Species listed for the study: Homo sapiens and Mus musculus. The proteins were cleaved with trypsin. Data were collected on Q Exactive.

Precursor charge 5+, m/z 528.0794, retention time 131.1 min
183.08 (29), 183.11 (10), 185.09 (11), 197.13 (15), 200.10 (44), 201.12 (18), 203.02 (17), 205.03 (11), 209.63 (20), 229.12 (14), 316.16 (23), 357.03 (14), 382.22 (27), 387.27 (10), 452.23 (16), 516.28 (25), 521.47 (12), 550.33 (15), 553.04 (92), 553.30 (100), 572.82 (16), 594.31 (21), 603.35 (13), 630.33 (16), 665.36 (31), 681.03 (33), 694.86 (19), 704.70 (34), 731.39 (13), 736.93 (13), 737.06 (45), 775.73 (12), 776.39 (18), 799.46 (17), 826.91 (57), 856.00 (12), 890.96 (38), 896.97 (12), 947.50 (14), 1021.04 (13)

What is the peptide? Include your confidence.
AQLDPAFIKTYEDIKENLESRR (99%)

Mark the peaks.
| m/z | ion |
|---|---|
| 183.08 | b(2)-NH3+ |
| 200.10 | b(2)+ |
| 201.12 | internal LD-CO |
| 209.63 | y(3)++ |
| 229.12 | internal LD |
| 316.16 | internal PAF |
| 382.22 | y(9)+++ |
| 452.23 | y(7)++ |
| 516.28 | y(8)++ |
| 572.82 | y(9)++ |
| 594.31 | y(14)+++ |
| 630.33 | y(10)++ |
| 681.03 | y(16)+++ |
| 694.86 | y(11)++ |
| 704.70 | y(17)+++ |
| 737.06 | y(18)+++ |
| 776.39 | y(12)++ |
| 826.91 | y(13)++ |
| 890.96 | y(14)++ |
| 947.50 | y(15)++ |
| 1021.04 | y(16)++ |

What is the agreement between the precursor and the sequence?
m/z (calc) = 528.0794; error = 0.0 ppm.

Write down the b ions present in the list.
b2.

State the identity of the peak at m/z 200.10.
The peak at m/z 200.10 is assigned to b(2)+, which represents the first 2 residues (AQ), charge 1+.

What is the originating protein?
3-mercaptopyruvate sulfurtransferase (MPST, P25325, Homo sapiens), residues 156 to 177.